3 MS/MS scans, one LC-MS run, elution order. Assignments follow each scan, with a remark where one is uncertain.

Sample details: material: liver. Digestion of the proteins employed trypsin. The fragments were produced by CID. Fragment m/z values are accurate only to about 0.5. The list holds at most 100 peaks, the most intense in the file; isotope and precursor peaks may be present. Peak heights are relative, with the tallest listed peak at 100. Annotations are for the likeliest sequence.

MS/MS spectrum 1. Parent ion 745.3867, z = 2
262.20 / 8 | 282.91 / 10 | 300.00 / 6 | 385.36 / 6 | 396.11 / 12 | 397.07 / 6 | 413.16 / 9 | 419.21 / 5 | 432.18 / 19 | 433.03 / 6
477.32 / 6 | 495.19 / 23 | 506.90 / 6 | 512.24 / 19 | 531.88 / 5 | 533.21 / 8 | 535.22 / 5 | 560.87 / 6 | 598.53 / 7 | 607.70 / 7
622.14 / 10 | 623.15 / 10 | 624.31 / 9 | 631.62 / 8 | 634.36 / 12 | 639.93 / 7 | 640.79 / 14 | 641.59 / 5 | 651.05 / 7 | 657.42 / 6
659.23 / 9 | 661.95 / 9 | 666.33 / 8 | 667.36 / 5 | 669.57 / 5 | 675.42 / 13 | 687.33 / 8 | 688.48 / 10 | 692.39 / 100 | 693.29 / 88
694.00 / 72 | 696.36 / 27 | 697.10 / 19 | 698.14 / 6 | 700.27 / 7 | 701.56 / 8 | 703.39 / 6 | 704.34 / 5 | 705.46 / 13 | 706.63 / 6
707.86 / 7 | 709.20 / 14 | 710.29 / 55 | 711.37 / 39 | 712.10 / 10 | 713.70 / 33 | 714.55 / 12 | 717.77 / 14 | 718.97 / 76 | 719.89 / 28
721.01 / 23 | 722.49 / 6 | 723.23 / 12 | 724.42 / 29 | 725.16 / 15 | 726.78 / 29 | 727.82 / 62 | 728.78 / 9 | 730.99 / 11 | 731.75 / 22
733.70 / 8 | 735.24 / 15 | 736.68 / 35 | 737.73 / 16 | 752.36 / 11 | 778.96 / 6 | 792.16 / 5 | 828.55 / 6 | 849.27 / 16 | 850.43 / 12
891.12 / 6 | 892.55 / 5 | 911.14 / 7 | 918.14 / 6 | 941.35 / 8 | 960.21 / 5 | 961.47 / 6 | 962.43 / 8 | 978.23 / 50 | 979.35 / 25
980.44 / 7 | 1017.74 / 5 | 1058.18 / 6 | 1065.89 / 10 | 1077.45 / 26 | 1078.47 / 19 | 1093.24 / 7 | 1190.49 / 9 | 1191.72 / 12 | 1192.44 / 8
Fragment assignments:
262.20 → y2
432.18 → y4
533.21 → y5
634.36 → y6
735.24 → y7
849.27 → y8
978.23 → y9
1077.45 → y10
1190.49 → y11
688.48 → y14++
300.00 → b4
413.16 → b5
512.24 → b6
961.47 → y9-NH3
623.15 → b7-H2O
736.68 → prec-H2O++
433.03 → y4 isotope
979.35 → y9 isotope
1078.47 → y10 isotope
Matches:
* (cam)-GGGALVENTTTGLSR [uncertain]

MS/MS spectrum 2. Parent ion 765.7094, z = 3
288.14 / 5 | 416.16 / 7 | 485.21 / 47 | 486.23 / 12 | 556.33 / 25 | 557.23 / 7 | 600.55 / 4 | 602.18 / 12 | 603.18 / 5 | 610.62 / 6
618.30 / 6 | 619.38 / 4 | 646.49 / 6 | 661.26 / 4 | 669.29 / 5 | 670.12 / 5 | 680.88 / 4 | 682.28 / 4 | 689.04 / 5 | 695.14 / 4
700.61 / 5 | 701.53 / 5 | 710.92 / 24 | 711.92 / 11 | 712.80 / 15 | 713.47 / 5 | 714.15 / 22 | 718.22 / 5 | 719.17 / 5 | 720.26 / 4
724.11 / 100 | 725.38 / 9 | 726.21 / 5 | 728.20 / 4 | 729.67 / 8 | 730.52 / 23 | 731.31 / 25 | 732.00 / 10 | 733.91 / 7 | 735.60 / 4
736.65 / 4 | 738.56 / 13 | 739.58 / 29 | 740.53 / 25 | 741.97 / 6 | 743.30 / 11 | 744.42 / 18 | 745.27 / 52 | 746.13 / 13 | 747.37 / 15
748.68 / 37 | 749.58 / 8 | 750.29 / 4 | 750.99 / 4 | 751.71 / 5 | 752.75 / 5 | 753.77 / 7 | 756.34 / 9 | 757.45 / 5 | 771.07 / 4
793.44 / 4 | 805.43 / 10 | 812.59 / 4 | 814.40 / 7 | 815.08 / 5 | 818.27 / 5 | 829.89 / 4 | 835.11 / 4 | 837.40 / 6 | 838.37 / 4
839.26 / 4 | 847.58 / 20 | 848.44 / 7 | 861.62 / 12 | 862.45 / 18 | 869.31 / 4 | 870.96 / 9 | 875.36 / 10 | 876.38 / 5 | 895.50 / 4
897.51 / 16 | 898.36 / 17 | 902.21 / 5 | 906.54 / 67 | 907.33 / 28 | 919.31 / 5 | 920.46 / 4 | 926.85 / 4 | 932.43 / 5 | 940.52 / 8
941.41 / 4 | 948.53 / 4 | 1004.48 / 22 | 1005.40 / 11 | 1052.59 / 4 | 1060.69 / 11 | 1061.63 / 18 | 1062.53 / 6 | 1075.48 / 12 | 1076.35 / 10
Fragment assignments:
288.14 → y2
416.16 → y3
875.36 → y6
1075.48 → y8
861.62 → b9
932.43 → b10
1060.69 → b11
710.92 → b14++
847.58 → b16++
940.52 → b17++
744.42 → y5-H2O
745.27 → y5-NH3
602.18 → y4 or b12-H2O++
1004.48 → y7 or b18++
746.13 → y5-NH3 isotope
876.38 → y6 isotope
1076.35 → y8 isotope
Matches:
* (cam)-GHPLGATGLAQC(cam)AELC(cam)WQLR [favoured]
* GH(cam)PLGATGLAQC(cam)AELC(cam)WQLR [outside chance]

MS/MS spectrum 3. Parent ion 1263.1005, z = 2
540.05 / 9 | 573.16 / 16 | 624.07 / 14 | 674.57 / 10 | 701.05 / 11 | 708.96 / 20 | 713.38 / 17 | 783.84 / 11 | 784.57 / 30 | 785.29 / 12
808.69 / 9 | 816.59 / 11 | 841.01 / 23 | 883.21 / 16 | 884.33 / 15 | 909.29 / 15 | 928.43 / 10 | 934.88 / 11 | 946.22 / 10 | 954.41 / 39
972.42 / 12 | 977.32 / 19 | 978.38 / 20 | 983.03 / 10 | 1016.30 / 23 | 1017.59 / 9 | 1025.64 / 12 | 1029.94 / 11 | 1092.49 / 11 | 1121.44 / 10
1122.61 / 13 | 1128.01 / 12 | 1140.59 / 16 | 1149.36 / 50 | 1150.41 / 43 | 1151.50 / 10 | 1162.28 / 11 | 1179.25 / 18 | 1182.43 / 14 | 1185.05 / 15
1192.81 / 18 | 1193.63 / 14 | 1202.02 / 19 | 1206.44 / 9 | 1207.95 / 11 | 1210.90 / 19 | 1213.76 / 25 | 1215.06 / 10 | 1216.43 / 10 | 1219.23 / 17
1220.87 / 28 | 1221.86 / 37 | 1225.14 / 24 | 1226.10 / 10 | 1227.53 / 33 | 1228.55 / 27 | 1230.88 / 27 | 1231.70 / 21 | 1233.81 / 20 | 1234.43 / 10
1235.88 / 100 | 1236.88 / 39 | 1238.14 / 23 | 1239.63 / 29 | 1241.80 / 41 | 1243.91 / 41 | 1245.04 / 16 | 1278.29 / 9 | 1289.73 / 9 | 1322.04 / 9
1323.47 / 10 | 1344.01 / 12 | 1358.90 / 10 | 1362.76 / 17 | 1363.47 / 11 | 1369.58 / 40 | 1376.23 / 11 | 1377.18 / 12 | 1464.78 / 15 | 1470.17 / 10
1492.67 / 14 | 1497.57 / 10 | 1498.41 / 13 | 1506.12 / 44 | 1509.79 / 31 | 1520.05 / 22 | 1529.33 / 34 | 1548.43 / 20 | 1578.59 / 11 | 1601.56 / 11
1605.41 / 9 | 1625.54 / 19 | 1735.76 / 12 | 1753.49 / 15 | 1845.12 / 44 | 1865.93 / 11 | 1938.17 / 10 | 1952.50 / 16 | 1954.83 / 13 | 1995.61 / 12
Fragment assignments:
573.16 → y5
977.32 → y8
1092.49 → y9
1149.36 → y10
1362.76 → y12
1509.79 → y13
1865.93 → y16
1121.44 → y19++
1179.25 → y20++
1227.53 → y21++
1016.30 → b9
1548.43 → b14
1492.67 → y13-NH3
1735.76 → y15-NH3
883.21 → b8-H2O
1150.41 → y10 isotope
Matches:
* APN(deam)DFNLQDFNVGDYIQAVLDR [uncertain]
* APNDFN(deam)LQDFNVGDYIQAVLDR [outside chance]